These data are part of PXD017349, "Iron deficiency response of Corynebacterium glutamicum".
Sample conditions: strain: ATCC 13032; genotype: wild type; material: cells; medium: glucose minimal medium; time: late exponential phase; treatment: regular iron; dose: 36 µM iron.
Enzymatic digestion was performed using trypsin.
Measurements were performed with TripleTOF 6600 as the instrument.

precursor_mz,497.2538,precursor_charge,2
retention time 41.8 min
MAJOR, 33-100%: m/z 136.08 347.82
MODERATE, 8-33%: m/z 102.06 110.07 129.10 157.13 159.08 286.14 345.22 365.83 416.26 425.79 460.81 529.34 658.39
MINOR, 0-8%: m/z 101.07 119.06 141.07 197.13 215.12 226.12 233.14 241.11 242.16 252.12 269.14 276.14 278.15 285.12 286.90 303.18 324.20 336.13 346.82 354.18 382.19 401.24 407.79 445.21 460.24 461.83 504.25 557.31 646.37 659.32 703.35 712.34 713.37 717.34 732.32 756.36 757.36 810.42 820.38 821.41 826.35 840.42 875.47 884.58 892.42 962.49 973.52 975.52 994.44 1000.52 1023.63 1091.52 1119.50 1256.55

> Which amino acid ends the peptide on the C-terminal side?
Arginine [R].

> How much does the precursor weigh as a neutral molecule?
The m/z less the proton mass (1.00728), all multiplied by 2, is 992.493 Da.

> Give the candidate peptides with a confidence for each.
1) DGYELLQR: secure, 98%

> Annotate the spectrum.
136.08 (immonium Y), 658.39 (y5), 416.26 (y3), 529.34 (y4), 101.07 (immonium Q), 303.18 (y2)

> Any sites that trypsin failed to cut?
No.

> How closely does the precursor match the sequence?
By calculation the m/z is 497.2536, which means an error of +0.3 ppm.

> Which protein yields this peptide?
Phosphatidate phosphatase APP1 catalytic domain-containing protein (Cgl2257, Q8NNE7), residues 330 to 337.